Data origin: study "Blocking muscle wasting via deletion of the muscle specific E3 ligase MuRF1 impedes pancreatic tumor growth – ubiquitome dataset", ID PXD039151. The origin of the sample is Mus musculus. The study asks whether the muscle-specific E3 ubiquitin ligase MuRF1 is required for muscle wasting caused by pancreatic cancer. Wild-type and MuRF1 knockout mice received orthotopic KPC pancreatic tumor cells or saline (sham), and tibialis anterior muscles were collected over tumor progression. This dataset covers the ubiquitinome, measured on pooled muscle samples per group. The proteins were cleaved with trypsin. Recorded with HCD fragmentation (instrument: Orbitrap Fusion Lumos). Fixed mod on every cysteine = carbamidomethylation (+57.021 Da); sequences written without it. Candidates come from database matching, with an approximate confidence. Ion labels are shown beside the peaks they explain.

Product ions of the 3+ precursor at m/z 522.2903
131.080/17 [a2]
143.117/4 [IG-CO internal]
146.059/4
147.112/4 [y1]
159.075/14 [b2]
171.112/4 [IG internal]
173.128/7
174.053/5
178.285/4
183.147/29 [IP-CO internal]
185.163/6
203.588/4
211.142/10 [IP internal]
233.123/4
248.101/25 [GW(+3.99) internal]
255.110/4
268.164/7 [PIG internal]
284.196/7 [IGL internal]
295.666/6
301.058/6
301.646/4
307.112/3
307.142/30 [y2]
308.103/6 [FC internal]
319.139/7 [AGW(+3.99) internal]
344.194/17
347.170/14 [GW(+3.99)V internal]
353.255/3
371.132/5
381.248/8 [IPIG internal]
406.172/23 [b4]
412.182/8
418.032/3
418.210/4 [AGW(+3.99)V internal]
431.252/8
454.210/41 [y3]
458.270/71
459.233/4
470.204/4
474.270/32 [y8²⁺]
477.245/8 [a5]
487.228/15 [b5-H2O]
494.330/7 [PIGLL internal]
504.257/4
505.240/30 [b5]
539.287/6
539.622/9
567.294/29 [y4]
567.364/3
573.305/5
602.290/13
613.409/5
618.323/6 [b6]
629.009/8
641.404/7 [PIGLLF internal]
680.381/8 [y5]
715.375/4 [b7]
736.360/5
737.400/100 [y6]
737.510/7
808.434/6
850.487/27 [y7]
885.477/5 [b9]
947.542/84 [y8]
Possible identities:
1. SAGW(+3.99)VIPIGLLFCK 90%
Mods: oxidation to kynurenine on W4; Mass error: +0.5 ppm; Share of listed intensity explained: 71%; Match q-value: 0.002; Measured neutral mass: 1563.849 Da; Stretches of unproven order: S1-A2, G3-W4